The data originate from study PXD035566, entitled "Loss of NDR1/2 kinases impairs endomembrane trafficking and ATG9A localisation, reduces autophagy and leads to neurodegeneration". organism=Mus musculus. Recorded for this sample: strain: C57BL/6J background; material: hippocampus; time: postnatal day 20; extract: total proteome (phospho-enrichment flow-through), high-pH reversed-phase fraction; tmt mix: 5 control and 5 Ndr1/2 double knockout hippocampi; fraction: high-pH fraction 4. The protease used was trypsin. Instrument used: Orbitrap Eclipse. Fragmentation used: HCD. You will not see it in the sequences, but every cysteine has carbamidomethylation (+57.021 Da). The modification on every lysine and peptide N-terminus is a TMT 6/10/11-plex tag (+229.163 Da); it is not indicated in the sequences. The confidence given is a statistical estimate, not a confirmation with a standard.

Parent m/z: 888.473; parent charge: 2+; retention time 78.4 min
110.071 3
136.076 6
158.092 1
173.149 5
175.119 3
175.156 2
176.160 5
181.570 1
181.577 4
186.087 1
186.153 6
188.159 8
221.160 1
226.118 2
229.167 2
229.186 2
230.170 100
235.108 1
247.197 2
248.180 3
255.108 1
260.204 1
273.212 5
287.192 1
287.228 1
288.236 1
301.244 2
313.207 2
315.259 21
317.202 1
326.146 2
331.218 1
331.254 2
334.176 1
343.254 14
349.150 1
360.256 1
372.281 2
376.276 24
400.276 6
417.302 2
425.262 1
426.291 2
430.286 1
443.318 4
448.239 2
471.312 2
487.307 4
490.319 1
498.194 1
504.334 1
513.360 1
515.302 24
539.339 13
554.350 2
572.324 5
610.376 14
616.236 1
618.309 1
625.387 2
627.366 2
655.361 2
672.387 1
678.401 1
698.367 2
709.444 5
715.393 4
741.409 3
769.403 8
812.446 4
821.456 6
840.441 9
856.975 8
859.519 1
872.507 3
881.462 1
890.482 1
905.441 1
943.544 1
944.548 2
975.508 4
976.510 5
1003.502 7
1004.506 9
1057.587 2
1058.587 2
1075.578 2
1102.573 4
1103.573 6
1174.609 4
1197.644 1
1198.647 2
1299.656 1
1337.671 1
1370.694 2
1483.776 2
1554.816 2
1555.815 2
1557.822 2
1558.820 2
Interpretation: IGDGM[Oxidation]NAYVAYK [99%]
Chemical formula: C74[13C]8H128N16[15N]2O23S | Calculated mass: 1774.9330 Da | Bonds covered: 11 of 11 | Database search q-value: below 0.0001 | Source protein: Sorting nexin-1 (Snx1, Q9WV80) | Residues: 155-166
Labelled peaks:
mz,ion
136.076,Y immonium
230.170,cleaved tag
315.259,a1
334.176,internal AYV
343.254,b1
349.150,internal NAY
372.281,a2
376.276,y1
400.276,b2
487.307,a3
515.302,b3
539.339,y2
572.324,b4
610.376,y3
655.361,b5-CH4SO
709.444,y4
769.403,b6-CH4SO
840.441,b7-CH4SO
872.507,y5
943.544,y6
1003.502,b8-CH4SO
1057.587,y7
1058.587,y7 iso1
1102.573,b9-CH4SO
1197.644,y9-CH4SO